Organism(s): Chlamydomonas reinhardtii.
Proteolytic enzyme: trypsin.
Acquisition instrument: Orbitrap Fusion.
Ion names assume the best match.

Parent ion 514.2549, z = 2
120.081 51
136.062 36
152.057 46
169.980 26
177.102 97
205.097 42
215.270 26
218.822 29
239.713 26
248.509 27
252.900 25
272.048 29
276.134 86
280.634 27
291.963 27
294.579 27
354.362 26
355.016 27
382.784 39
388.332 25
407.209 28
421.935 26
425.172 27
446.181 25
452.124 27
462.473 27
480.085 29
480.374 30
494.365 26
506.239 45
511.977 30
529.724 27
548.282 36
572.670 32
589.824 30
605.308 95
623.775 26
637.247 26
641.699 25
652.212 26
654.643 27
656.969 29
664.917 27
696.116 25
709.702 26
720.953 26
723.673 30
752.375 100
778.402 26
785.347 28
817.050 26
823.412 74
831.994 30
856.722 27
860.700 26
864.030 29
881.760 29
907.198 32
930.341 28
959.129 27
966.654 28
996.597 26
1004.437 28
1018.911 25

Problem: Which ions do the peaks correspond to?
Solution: 506.239 (y4) | 605.308 (y5 +V) | 752.375 (y6 +F) | 823.412 (y7 +A) | 205.097 (b2 +GF) | 276.134 (b3 +A) | 177.102 (a2) | 120.081 (immonium F)

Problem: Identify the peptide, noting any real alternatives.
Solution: GFAFVEMAR
Confidence in the match: secure, 99%

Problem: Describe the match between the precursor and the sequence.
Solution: Expected m/z 514.2551; deviation -0.4 ppm.

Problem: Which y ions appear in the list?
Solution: y4, y5, y6 and y7.

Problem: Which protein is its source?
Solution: Eukaryotic translation initiation factor 3 subunit B (CHLRE_03g190100v5, A8IRV6), residues 114 to 122.